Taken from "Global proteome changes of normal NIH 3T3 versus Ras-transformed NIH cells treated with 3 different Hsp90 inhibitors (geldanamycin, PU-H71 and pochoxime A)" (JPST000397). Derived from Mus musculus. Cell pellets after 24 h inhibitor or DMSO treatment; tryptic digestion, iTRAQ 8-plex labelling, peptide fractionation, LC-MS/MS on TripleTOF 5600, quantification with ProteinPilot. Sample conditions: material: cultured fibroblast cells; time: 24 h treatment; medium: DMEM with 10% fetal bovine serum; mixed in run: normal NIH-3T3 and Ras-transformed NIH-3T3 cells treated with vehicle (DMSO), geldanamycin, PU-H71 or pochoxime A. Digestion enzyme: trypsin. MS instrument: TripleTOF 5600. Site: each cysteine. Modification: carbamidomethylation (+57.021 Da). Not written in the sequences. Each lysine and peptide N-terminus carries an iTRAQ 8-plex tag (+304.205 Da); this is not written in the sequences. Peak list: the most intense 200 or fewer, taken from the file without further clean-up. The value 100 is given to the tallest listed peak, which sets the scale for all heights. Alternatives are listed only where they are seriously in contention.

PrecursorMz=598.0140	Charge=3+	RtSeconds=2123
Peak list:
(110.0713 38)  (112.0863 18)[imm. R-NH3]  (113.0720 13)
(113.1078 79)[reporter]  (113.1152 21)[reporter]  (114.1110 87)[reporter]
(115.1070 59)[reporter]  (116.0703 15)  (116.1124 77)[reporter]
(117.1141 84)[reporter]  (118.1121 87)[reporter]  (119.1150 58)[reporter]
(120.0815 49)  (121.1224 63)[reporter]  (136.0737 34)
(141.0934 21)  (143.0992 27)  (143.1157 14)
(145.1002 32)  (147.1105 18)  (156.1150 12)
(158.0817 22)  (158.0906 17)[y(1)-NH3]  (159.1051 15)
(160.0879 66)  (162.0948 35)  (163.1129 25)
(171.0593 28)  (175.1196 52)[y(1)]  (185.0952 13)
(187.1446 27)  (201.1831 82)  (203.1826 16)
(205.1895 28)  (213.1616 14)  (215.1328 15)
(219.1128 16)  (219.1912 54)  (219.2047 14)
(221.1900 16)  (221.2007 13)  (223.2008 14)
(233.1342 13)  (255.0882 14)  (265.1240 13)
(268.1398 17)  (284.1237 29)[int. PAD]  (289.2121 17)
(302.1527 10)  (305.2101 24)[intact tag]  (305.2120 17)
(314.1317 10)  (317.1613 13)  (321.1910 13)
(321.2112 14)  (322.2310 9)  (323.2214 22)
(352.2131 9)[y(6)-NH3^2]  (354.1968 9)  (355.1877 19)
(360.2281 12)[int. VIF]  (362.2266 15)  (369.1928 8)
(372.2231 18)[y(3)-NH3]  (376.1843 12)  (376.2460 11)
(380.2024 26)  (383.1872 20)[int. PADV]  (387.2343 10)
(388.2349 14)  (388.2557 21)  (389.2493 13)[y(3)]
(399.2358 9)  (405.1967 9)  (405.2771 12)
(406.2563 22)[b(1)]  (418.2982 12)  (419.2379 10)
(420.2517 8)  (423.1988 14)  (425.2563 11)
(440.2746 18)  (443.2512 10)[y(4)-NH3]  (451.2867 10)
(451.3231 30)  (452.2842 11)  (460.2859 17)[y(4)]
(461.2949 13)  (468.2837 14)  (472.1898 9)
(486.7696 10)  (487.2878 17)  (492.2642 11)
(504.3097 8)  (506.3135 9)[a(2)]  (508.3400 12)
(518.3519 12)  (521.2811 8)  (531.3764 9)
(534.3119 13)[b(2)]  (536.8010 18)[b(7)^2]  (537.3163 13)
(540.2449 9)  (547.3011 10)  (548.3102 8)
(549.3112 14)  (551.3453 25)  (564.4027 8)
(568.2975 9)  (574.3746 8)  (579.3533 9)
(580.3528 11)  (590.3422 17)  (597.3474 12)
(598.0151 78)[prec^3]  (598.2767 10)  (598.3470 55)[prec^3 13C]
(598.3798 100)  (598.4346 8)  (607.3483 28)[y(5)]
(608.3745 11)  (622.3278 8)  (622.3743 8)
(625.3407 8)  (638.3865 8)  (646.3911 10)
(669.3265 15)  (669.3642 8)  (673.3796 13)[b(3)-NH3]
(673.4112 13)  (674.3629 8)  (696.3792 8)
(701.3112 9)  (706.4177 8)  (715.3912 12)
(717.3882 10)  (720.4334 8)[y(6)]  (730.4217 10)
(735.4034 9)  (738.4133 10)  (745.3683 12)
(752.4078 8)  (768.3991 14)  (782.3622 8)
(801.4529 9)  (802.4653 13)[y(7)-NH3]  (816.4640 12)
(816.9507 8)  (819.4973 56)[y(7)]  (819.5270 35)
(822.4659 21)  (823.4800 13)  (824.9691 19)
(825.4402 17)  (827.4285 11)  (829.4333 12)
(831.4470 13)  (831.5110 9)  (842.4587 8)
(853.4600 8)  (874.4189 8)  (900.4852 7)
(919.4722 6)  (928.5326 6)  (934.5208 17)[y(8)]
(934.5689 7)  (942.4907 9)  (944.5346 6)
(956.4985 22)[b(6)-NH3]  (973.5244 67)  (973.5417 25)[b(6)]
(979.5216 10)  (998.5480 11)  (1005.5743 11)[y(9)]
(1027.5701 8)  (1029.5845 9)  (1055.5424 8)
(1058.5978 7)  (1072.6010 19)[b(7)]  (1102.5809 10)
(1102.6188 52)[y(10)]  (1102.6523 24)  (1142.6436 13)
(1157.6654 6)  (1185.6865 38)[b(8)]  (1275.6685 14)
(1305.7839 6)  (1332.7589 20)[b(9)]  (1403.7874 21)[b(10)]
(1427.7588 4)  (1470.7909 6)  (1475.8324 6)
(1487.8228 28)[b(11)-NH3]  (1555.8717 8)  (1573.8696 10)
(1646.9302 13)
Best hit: TQRPADVIFATIR - firm
Error: -6.0 ppm; Matched intensity: 38%; Cleavages seen: 11 of 12; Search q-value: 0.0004; Protein's organism: Mus musculus; Neutral mass: 1791.020 Da; Stretches of unproven order: T11-I12